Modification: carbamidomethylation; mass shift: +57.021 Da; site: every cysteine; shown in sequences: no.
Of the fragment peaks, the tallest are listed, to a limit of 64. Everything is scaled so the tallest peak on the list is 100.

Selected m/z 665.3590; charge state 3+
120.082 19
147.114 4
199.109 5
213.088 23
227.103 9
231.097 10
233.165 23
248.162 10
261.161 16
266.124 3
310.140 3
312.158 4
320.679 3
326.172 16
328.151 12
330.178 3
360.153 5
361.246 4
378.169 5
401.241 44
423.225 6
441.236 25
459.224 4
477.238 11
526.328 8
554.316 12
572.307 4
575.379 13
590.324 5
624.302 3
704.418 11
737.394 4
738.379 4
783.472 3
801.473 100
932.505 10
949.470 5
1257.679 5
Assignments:
immonium F: 120.08
y1+: 147.11
int(PE-CO): 199.11
int(PD): 213.09
int(PE): 227.10
int(TE): 231.10
a2+: 233.17
y2+: 248.16
b2+: 261.16
int(PET-H2O): 310.14
int(PDL): 326.17
int(PET): 328.15
y3+: 361.25
int(TEF): 378.17
y7++: 401.24
int(PETL): 441.24
int(FVTE): 477.24
b5-H2O+: 572.31
y5+: 575.38
b5+: 590.32
y6+: 704.42
b6+: 737.39
y7-H2O+: 783.47
y7+: 801.47
y8+: 932.51
b8+: 949.47
y11+: 1257.68
Match: IFVTEFPDLMPETLITK - 0.99
PTMs: none; Molecular formula: C94H148N18O27S; Calculated monoisotopic mass: 1993.0482 Da; Share of listed intensity explained: 88%; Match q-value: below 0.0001; Organism: Brucella abortus; Precursor neutral mass: 1993.055 Da

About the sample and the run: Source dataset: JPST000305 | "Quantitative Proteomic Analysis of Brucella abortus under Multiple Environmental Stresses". The sample was sourced from Brucella abortus. Conditions of this sample: strain: 104-M; material: cells. The protease here was trypsin. Data acquired on Q Exactive.